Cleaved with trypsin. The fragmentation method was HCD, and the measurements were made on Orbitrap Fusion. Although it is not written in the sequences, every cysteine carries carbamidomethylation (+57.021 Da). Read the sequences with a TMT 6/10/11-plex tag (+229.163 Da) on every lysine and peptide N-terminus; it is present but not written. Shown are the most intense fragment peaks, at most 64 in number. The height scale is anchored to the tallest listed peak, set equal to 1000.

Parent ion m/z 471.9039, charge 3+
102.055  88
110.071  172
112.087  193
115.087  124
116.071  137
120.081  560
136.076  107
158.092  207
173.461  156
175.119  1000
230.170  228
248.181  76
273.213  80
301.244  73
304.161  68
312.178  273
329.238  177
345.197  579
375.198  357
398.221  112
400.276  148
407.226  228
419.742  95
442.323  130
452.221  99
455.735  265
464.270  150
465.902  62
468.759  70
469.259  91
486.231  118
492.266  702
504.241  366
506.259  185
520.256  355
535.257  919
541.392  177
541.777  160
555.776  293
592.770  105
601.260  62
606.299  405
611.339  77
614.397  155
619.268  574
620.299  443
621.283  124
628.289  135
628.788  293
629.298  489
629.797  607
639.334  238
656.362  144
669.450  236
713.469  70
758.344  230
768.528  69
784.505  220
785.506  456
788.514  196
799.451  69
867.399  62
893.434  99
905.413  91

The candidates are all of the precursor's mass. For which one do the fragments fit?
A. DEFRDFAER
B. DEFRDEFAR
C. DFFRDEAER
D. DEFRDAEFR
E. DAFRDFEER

C, namely DFFRDEAER. Counting the matched b and y ions gives 8 for A, 4 for B, 14 for C, 4 for D and 6 for E.

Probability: 99%
Peak identities: 175.119 [y1], 535.257 [y8^2], 492.266 [b2], 345.197 [b1], 619.268 [y5], 120.081 [immonium F], 620.299 [b8^2], 504.241 [y4], 375.198 [y3], 520.256 [b6^2], 555.776 [b7^2], 455.735 [b5^2], 639.334 [b3], 758.344 [y6-NH3], 230.170 [whole tag], 158.092 [y1-NH3], 112.087 [immonium R-NH3], 464.270 [a2], 486.231 [y4-H2O], 398.221 [b4^2], 893.434 [b5-NH3], 905.413 [y7-NH3], 102.055 [immonium E], 611.339 [a3], 304.161 [y2], 465.902 [precursor-H2O^3], 601.260 [y5-H2O]